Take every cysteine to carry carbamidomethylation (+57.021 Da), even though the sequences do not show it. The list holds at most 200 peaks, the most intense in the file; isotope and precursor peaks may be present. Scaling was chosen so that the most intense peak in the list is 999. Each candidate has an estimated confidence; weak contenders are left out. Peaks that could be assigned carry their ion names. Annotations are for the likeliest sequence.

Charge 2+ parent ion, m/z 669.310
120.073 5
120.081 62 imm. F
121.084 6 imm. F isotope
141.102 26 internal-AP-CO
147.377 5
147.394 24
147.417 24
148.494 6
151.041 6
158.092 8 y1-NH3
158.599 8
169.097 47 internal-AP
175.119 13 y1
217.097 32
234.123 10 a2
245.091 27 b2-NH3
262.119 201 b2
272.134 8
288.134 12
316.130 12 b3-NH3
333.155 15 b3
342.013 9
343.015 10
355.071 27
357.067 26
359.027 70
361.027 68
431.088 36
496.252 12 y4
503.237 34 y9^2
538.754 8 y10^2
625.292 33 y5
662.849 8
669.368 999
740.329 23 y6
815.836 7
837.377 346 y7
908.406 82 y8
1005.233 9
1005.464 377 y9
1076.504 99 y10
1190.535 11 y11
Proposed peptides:
#1 FNAPAPDETYGR, secure
PTMs: none; Formula: C59H84N16O20; Intensity explained: 51%; Bonds covered: 9 of 11; Observed mass: 1336.605 Da; Order not fixed by the main ion series: T9-G11

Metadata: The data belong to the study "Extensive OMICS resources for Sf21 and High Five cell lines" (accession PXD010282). Species listed for the study: Spodoptera frugiperda and Trichoplusia ni. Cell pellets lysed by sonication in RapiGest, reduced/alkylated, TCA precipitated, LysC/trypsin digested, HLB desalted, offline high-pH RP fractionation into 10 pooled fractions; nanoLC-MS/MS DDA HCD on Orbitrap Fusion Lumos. Recorded for this sample: strain: High Five; material: cells; extract: tryptic peptides, high pH reversed-phase prefractionated; method: MaxQuant Andromeda peak list, HCD FTMS. Enzyme: trypsin. Fragment peaks have been charge-reduced to 1+ wherever their charge could be determined.